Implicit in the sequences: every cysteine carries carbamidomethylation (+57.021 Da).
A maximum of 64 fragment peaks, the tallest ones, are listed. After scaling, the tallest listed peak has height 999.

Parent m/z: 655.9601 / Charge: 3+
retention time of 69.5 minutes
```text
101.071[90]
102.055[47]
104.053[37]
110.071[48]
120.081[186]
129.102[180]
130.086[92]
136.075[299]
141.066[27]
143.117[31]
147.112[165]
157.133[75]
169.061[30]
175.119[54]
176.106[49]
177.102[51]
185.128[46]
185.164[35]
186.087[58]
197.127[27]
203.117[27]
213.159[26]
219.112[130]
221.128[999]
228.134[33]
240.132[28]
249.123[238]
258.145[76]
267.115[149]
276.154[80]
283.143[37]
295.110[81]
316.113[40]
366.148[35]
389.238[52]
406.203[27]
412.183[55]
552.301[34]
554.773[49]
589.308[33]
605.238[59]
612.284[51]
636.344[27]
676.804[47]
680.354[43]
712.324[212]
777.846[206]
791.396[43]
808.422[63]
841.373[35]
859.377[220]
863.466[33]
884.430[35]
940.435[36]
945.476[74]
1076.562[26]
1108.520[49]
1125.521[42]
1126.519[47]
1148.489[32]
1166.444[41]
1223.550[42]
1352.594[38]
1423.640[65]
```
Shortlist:
#1 TFYMAEDYHQQYLEK 0.99
PTMs: none | Precursor mass error: -1.5 ppm | Matched intensity: 76% | Bonds covered: 13 of 14 | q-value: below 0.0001 | From protein: peptide-methionine (S)-S-oxide reductase (AXG93_942s1210, A0A176WBA3)
Ion assignments: 221.128 -> a2, 136.075 -> Imm-Y, 249.123 -> b2, 859.377 -> y13 2+, 712.324 -> y11 2+, 777.846 -> y12 2+, 120.081 -> Imm-F, 129.102 -> y1-H2O, 147.112 -> y1, 267.115 -> int(YM-CO), 130.086 -> y1-NH3, 101.071 -> Imm-Q, 295.110 -> int(YM), 276.154 -> y2, 258.145 -> y2-H2O, 945.476 -> y7, 1423.640 -> y11, 808.422 -> y6, 412.183 -> b3, 389.238 -> y3, 612.284 -> y9 2+, 554.773 -> y8 2+, 110.071 -> Imm-H, 102.055 -> Imm-E, 676.804 -> y10 2+, 791.396 -> y6-NH3, 680.354 -> y5, 1223.550 -> y9, 316.113 -> int(AED), 1352.594 -> y10, 104.053 -> Imm-M, 366.148 -> int(YMA), 552.301 -> y4

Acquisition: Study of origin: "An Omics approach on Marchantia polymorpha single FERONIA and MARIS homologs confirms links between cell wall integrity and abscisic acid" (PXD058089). The sample under study is from Marchantia polymorpha. The sample: run type: fraction series; material: thallus with rhizoids; pooled conditions: Tak-1, Tak-2, Mpfer-1, Mpmri-1; extract: strong cation exchange fractionation; fraction: SCX fraction 8. Cleavage enzyme: trypsin. The measurements used Q Exactive Plus as the mass spectrometer and HCD for fragmentation.